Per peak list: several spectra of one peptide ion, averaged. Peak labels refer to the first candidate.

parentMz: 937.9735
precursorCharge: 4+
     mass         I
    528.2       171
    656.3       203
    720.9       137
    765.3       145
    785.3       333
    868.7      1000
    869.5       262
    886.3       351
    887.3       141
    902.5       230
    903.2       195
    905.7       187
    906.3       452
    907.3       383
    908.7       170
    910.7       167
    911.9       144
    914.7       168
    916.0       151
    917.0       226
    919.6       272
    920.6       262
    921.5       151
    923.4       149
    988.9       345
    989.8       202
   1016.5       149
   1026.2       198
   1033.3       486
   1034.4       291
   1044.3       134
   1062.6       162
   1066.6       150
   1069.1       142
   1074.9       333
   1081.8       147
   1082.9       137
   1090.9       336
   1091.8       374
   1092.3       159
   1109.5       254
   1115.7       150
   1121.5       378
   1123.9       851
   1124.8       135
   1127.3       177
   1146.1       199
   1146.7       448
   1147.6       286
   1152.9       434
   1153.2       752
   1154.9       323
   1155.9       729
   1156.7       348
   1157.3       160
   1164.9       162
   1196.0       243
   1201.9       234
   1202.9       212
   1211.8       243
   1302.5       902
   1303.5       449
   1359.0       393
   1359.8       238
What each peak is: y4+ (528.2), y5+ +Q (656.3), y6+ +E (785.3), y7+ +T (886.3), y8+ +F (1033.3), y17++ (1062.6), y18++ +G (1090.9), y20++ +GA (1154.9), y21++ +L (1211.8), b13++ (720.9), b20++ (1044.3), b22++ +SH (1155.9), b24++ +YE (1302.5), b24+++ (868.7), b25++ +I (1359.0), b25+++ (906.3), b27+++ +FT (988.9), b9-H2O+ (923.4), y7+ isotope (887.3), y8+ isotope (1034.4)
Leading candidate: FLKPPGSDVLC[Carbamidomethyl]ILGAGVQAYSHYEIFTEQFSFK - 90%
Elemental formula: C176H258N40O49S
Calculated mass: 3747.8647 Da
Cleavages seen: 12 of 32
Order not fixed by the main ion series: F1-I12, G14-A15, V17-Y20, S21-H22, Y23-E24, F30-K33

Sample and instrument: Taxonomy: Rattus norvegicus. Tandem mass spectra were obtained by CID. Fragments were measured at unit resolution, so match them within 0.5 m/z.